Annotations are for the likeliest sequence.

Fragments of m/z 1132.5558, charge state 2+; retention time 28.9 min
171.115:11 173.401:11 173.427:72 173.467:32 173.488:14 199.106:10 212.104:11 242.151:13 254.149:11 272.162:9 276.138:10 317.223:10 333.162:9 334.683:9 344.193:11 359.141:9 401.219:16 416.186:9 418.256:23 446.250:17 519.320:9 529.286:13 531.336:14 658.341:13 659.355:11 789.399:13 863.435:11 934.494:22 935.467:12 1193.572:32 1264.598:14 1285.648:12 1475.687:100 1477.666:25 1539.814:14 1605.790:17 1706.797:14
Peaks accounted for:
171.12 b2
242.15 b3
254.15 GLT-H2O internal
272.16 GLT internal
276.14 GAF internal
317.22 y3
446.25 b5
519.32 y5
789.40 b8
863.44 y9
934.49 y10
1193.57 y13
1264.60 y14
1475.69 y16
What it could be:
1. LGAFGLTEPNAGSDAGGTETTAVK (prob. 0.90)
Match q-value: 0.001
Source protein: Rubredoxin (bcd, D5RDA0)
Protein positions: 120-143

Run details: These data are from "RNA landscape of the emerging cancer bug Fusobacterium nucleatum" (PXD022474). Sample organism: Fusobacterium nucleatum subsp. nucleatum ATCC 23726. Recorded for this sample: strain: ATCC 23726. Peptides were generated by digestion with trypsin. Fragmentation was carried out by HCD, with Orbitrap Fusion as the instrument.